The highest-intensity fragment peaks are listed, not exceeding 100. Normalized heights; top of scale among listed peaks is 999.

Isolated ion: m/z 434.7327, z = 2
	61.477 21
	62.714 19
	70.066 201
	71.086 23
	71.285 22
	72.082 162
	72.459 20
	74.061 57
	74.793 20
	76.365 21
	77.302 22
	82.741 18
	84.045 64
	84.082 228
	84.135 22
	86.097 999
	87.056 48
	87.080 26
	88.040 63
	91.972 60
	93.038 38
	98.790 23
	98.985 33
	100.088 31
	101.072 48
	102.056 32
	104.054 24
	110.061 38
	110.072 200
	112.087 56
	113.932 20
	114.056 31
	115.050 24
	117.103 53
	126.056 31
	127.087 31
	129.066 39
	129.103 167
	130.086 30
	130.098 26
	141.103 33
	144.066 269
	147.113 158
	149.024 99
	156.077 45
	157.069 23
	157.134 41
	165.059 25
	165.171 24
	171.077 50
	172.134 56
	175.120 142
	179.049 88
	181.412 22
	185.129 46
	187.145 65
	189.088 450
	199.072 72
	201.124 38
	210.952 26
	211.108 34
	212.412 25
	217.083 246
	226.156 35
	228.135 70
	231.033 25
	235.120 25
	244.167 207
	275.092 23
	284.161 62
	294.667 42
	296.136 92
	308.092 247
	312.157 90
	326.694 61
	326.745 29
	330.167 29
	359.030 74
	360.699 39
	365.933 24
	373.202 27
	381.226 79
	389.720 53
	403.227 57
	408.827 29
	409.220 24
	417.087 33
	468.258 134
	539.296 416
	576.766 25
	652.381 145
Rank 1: DTIASHPK - almost certain
Molecular formula: C37H61N11O13
Calculated monoisotopic mass: 867.4450 Da
Explained intensity: 58%
Cleavages seen: 6 of 7
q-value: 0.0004
Order not fixed by the main ion series: D1-T2
Interpreted peaks: 86.10 (immonium L/I), 189.09 (a2), 539.30 (y5), 217.08 (b2), 84.08 (immonium K-NH3), 244.17 (y2), 70.07 (immonium P), 110.07 (immonium H), 129.10 (y1-H2O), 147.11 (y1), 652.38 (y6), 468.26 (y4), 296.14 (int ASH), 312.16 (b3-H2O), 381.23 (y3), 199.07 (b2-H2O), 88.04 (a1), 326.69 (y6²⁺), 74.06 (immonium T), 185.13 (int IA), 157.13 (int IA-CO), 226.16 (y2-H2O), 130.09 (y1-NH3), 330.17 (b3), 235.12 (int HP), 409.22 (int IASH)

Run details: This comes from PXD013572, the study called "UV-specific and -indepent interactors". Source organism: Homo sapiens. Peptides were produced with trypsin as the protease. Data were collected with HCD fragmentation on Q Exactive.